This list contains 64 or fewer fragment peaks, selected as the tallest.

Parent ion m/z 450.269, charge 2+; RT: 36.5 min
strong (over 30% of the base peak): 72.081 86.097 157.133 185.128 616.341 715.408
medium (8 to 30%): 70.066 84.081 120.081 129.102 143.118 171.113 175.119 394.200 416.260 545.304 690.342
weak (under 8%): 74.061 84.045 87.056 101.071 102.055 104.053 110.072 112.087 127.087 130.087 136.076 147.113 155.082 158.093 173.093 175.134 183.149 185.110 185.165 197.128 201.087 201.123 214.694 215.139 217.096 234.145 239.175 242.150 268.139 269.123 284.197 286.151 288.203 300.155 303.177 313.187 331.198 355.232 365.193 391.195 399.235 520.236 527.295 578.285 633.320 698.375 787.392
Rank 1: AIVAEIQR - secure
Modifications: none; Cleavages seen: 6 of 7
Marked peaks:
ion	m/z
a2	157.133
imm L/I	86.097
y6	715.408
y5	616.341
b2	185.128
imm V	72.081
y1	175.119
y4	545.304
y3	416.260
int(VA)	171.113
int(VA-28)	143.118
y2-17	286.151
b3	284.197
int(VAE)	300.155
y2	303.177
y1-17	158.093
int(IQ)	242.150
int(AE)	201.087
imm Q	101.071
imm E-18	84.045
y3-17	399.235
y6-17	698.375
imm E	102.055
y4-18	527.295
imm R-17	112.087
int(AE-28)	173.093
b4	355.232

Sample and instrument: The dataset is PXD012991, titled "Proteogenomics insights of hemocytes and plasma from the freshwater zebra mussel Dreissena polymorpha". The origin of the sample is Dreissena polymorpha. Digest: trypsin. Tandem mass spectra were obtained on Q Exactive.